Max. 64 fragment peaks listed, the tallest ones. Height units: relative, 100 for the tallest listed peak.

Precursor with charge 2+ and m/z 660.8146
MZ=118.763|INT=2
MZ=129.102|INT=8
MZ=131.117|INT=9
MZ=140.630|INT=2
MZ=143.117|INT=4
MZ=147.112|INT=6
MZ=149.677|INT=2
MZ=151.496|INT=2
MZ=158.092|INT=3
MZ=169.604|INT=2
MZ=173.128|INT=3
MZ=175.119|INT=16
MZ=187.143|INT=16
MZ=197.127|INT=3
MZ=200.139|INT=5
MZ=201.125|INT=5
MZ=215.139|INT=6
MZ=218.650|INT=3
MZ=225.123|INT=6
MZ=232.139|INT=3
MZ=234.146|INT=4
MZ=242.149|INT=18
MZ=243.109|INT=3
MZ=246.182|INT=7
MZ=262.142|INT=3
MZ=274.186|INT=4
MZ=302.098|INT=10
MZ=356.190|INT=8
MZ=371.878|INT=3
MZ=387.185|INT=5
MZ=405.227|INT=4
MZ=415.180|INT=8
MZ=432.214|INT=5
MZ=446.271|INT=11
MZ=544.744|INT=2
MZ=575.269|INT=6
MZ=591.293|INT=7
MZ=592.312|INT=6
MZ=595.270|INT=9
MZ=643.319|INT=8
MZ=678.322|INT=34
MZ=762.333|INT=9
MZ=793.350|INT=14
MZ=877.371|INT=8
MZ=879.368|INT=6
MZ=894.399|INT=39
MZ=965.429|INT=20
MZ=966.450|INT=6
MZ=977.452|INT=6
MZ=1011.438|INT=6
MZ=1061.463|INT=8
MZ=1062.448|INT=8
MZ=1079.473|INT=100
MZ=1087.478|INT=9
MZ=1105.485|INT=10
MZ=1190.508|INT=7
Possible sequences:
1. IQNATDSGEMVR	firm
PTMs: none
Formula: C52H89N17O21S
Calculated mass: 1319.6140 Da
Precursor error: +0.5 ppm
Explained intensity: 60%
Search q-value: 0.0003
Neutral mass: 1319.615 Da
Fragment matches:
MZ=118.763|INT=2 = ?
MZ=129.102|INT=8 = ?
MZ=131.117|INT=9 = ?
MZ=140.630|INT=2 = ?
MZ=143.117|INT=4 = ?
MZ=147.112|INT=6 = ?
MZ=149.677|INT=2 = ?
MZ=151.496|INT=2 = ?
MZ=158.092|INT=3 = y1-NH3+
MZ=169.604|INT=2 = ?
MZ=173.128|INT=3 = ?
MZ=175.119|INT=16 = y1+
MZ=187.143|INT=16 = ?
MZ=197.127|INT=3 = ?
MZ=200.139|INT=5 = ?
MZ=201.125|INT=5 = ?
MZ=215.139|INT=6 = ?
MZ=218.650|INT=3 = ?
MZ=225.123|INT=6 = b2-NH3+
MZ=232.139|INT=3 = ?
MZ=234.146|INT=4 = ?
MZ=242.149|INT=18 = b2+
MZ=243.109|INT=3 = internal QN
MZ=246.182|INT=7 = ?
MZ=262.142|INT=3 = ?
MZ=274.186|INT=4 = y2+
MZ=302.098|INT=10 = ?
MZ=356.190|INT=8 = b3+
MZ=371.878|INT=3 = ?
MZ=387.185|INT=5 = ?
MZ=405.227|INT=4 = y3+
MZ=415.180|INT=8 = ?
MZ=432.214|INT=5 = ?
MZ=446.271|INT=11 = ?
MZ=544.744|INT=2 = ?
MZ=575.269|INT=6 = ?
MZ=591.293|INT=7 = y5+
MZ=592.312|INT=6 = ?
MZ=595.270|INT=9 = y11-H2O++
MZ=643.319|INT=8 = ?
MZ=678.322|INT=34 = y6+
MZ=762.333|INT=9 = ?
MZ=793.350|INT=14 = y7+
MZ=877.371|INT=8 = y8-NH3+
MZ=879.368|INT=6 = ?
MZ=894.399|INT=39 = y8+
MZ=965.429|INT=20 = y9+
MZ=966.450|INT=6 = ?
MZ=977.452|INT=6 = ?
MZ=1011.438|INT=6 = ?
MZ=1061.463|INT=8 = y10-H2O+
MZ=1062.448|INT=8 = y10-NH3+
MZ=1079.473|INT=100 = y10+
MZ=1087.478|INT=9 = ?
MZ=1105.485|INT=10 = ?
MZ=1190.508|INT=7 = y11-NH3+

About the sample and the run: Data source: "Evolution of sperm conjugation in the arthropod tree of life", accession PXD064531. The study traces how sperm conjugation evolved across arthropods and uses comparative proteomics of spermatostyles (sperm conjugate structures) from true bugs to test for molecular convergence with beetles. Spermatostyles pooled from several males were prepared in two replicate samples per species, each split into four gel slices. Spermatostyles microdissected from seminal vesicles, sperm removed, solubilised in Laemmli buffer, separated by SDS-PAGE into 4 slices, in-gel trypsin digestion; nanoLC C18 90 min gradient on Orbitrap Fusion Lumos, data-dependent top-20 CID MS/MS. The sample: organism: Cuerna striata; material: spermatostyles (pooled from several males); extract: SDS-PAGE gel slice, in-gel tryptic digest; fraction: gel slice 3. The peptides come from proteins digested with trypsin. Which instrument? Orbitrap Fusion Lumos.